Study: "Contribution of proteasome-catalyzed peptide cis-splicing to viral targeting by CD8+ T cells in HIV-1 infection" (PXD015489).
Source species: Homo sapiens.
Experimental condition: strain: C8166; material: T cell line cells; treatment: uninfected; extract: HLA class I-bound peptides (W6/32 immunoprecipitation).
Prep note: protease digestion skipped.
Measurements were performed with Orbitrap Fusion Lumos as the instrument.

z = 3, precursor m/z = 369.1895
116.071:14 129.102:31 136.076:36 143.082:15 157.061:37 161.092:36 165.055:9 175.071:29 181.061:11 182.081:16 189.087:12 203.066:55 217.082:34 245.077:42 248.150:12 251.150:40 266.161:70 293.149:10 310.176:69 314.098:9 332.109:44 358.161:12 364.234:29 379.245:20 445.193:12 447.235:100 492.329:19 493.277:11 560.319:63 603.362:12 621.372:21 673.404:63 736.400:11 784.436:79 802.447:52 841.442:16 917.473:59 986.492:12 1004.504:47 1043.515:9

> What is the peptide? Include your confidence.
TSDELLHKY (99%)

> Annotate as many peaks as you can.
447.235 is y3; 784.436 is y6-H2O; 266.161 is internal HK; 310.176 is y2; 560.319 is y4; 673.404 is y5; 917.473 is y7; 203.066 is internal SD; 802.447 is y6; 1004.504 is y8; 332.109 is internal SDE; 245.077 is internal DE; 251.150 is internal LH; 136.076 is imm. Y; 161.092 is a2; 217.082 is internal DE-CO; 175.071 is internal SD-CO; 364.234 is internal LLH; 379.245 is internal LHK; 492.329 is internal LLHK; 182.081 is y1; 358.161 is internal DEL; 189.087 is b2; 445.193 is internal SDEL; 986.492 is y8-H2O; 493.277 is internal ELLH; 293.149 is y2-NH3; 314.098 is internal SDE-H2O

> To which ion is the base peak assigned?
m/z: 447.235 | Ion: y3 | Description: the last 3 residues (HKY), charge 1+

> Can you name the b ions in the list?
b2.

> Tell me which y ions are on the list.
y1, y2, y3, y4, y5, y6, y7 and y8.